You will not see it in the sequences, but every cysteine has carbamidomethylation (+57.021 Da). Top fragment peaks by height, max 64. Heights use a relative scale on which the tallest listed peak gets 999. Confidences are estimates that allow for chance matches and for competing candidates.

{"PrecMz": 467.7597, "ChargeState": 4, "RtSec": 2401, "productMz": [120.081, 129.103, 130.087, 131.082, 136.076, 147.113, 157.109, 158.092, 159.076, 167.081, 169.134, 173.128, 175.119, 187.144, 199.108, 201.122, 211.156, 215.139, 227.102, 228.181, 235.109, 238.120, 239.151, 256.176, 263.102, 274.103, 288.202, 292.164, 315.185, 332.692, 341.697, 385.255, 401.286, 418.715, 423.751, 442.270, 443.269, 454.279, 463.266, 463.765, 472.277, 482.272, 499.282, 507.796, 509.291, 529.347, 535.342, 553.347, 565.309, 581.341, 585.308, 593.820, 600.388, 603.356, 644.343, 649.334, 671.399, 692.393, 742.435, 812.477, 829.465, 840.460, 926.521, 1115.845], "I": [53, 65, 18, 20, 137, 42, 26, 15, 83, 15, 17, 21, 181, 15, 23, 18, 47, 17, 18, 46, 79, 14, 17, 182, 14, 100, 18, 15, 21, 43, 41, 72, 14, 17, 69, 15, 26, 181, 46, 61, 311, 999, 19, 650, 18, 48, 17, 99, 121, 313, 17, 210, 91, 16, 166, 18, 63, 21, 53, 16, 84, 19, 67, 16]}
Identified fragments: y1 175.119, y2 288.202, y3 385.255, y7++ 423.751, y8++ 472.277, y8+++ 315.185, y9++ 507.796, y10++ 565.309, y11++ 593.820, y12++ 644.343, b2 256.176, b4 482.272, b5 581.341, b6++ 341.697, y1-H2O 157.109, y1-NH3 158.092, y5-NH3 671.399, y6-NH3 742.435, y7-NH3 829.465, y8-NH3 926.521, y8-NH3++ 463.765, y9-NH3++ 499.282, y11-NH3++ 585.308, b2-NH3 239.151, b6-H2O++ 332.692, b8-H2O++ 418.715, a2 228.181, a4 454.279, a5 553.347, int TG-CO 131.082, int TG 159.076, int VT-CO 173.128, int PE-CO 199.108, int VT 201.122, int PE 227.102, int TGD 274.103, imm(F) 120.081
Best match: RVPEVTGDAPSAFRPLR
Certainty: 0.99
Modified residues: none; Calculated mass: 1867.0064 Da; Intensity explained: 84%; Bonds covered: 11 of 16; Taxon: Homo sapiens; Observed mass: 1867.010 Da; Order taken from the database: R1-V2, P3-E4, S11-R14

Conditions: Material from Homo sapiens was analysed. Digestion was done with trypsin. Fragmentation method: HCD.